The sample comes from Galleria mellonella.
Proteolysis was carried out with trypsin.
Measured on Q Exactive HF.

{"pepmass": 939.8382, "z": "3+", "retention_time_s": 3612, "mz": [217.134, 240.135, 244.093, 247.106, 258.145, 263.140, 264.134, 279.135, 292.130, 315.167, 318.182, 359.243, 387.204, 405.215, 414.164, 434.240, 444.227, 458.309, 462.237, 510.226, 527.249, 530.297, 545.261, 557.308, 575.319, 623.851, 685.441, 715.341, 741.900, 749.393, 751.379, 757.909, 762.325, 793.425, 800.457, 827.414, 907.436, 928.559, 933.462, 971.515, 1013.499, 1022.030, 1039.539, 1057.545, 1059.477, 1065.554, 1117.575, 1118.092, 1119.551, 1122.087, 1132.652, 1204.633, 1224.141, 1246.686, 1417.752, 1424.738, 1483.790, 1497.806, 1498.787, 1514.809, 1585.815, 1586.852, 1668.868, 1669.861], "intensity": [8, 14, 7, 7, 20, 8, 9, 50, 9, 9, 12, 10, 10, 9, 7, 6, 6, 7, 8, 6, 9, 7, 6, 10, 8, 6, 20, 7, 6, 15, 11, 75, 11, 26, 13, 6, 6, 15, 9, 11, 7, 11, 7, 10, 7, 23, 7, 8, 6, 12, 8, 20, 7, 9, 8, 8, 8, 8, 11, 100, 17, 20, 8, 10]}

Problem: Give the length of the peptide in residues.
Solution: The peptide has 28 residues.

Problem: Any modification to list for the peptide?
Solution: No.

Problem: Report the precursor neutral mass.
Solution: It is 2816.493 Da, since (m/z − 1.00728) × 3 gives that value.

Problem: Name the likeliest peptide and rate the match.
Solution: IGSLGFLSTGDALAPGNNGFKDQVVALR
P(correct): 0.99

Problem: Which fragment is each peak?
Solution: 240.135 -> b3-H2O; 244.093 -> internal DQ; 258.145 -> b3; 315.167 -> internal GSLG; 318.182 -> internal LGF; 359.243 -> y3; 405.215 -> internal SLGF; 458.309 -> y4; 557.308 -> b6-H2O; 575.319 -> b6; 623.851 -> y11 2+; 685.441 -> y6; 749.393 -> y14-NH3 2+; 757.909 -> y14 2+; 793.425 -> y15 2+; 800.457 -> y7; 928.559 -> y8; 971.515 -> y19 2+; 1022.030 -> y20 2+; 1065.554 -> y21 2+; 1119.551 -> b12; 1122.087 -> y22 2+; 1132.652 -> y10; 1224.141 -> y24 2+; 1246.686 -> y11; 1417.752 -> y13; 1497.806 -> y14-NH3; 1514.809 -> y14; 1585.815 -> y15

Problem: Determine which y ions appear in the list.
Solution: y3, y4, y6, y7, y8, y10, y11, y13, y14, y15, y19, y20, y21, y22 and y24.

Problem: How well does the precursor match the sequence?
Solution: Computed m/z 939.8346, giving +3.8 ppm error.